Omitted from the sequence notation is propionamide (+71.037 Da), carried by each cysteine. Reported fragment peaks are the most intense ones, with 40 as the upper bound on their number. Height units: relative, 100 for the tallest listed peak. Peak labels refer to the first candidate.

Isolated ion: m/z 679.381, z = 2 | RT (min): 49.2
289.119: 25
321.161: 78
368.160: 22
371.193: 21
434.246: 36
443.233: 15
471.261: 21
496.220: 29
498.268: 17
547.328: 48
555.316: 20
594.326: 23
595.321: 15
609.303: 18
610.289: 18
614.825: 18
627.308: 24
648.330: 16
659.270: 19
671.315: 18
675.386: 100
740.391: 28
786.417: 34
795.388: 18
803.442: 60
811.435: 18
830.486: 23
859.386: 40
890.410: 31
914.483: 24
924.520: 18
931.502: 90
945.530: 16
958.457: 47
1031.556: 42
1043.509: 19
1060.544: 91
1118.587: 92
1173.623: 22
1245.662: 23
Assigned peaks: 321.161 y_2 | 371.193 LEQ internal | 434.246 y_3 | 498.268 QQQL internal | 547.328 y_4 | 555.316 b_5 | 675.386 y_5 | 786.417 y_6-NH3 | 803.442 y_6 | 811.435 b_7 | 914.483 y_7-NH3 | 924.520 b_8 | 931.502 y_7 | 1043.509 y_8-NH3 | 1060.544 y_8 | 1173.623 y_9
Sequence: LALEQQQLICK
Chance of being right: 0.99
Alternatives: none
Theoretical neutral mass: 1356.7435 Da; Intensity explained: 52%; Bonds covered: 8 of 10; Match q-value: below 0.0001; Species: Homo sapiens; Order taken from the database: L1-A2, C10-K11

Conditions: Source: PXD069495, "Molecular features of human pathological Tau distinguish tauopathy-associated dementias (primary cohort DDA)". The sample was taken from Homo sapiens. Experimental condition: material: cerebral cortex; clinical group: chronic traumatic encephalopathy; extract: sarkosyl-insoluble fraction. Digest: trypsin. What were the spectra measured on? timsTOF Pro.